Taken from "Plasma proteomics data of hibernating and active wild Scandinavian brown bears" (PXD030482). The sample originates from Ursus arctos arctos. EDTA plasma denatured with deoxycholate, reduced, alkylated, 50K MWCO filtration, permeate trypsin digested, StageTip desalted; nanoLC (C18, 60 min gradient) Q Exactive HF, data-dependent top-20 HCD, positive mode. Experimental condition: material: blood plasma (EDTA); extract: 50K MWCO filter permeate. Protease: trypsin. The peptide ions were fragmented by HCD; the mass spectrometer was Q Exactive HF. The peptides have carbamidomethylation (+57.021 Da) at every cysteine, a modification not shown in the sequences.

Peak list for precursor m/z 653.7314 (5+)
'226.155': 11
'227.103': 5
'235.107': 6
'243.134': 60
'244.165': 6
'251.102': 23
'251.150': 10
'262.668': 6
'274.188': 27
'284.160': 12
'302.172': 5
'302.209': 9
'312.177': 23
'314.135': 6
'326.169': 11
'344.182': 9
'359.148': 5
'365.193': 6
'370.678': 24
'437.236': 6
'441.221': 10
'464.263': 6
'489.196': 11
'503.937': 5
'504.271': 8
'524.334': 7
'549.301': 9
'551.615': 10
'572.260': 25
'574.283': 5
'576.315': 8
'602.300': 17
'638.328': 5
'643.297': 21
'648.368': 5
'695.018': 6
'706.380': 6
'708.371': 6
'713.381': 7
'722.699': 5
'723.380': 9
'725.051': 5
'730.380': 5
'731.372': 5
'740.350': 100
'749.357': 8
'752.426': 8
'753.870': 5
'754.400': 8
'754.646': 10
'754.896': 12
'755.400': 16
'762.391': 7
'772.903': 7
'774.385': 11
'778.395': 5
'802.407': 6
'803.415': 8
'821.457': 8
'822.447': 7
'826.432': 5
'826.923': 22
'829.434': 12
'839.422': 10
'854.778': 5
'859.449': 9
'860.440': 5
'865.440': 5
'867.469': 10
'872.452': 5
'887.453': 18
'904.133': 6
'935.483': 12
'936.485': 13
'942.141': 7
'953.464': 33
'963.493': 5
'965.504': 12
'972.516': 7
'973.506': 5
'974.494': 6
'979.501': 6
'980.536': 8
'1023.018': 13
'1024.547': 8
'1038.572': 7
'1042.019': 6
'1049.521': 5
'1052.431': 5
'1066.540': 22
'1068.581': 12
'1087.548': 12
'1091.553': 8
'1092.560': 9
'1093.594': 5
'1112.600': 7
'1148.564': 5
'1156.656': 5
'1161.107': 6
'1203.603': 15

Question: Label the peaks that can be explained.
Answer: b2 at 243.134, int(HL) at 251.150, y2 at 312.177, int(TPD) at 314.135, b3-H2O at 326.169, b3 at 344.182, int(HLN) at 365.193, y6++ at 370.678, y3 at 441.221, int(VHLN) at 464.263, int(PDFE) at 489.196, y4 at 572.260, y10++ at 602.300, y5 at 643.297, y12++ at 708.371, y19+++ at 725.051, y6 at 740.350, y13++ at 772.903, y7 at 839.422, y22+++ at 854.778, y15++ at 887.453, b25+++ at 942.141, y8 at 953.464, y17++ at 965.504, y25+++ at 974.494, y18++ at 1023.018, y9-NH3 at 1049.521, y9 at 1066.540, b19-NH3++ at 1091.553, y10 at 1203.603

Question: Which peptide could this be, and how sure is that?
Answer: LETPDFELFKDGVTQELVHLNVPAMEHR
Probability correct: 0.99
Alternative assignments: nothing close

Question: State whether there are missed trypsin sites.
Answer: Cleavage was missed after K10, for a total of 1.

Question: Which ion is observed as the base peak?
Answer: At m/z 740.350: y6, corresponding to the last 6 residues (PAMEHR), charge 1+.

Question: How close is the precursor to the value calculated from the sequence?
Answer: Computed m/z 653.7330, giving -2.4 ppm error.

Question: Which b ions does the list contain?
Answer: b2, b3 and b25.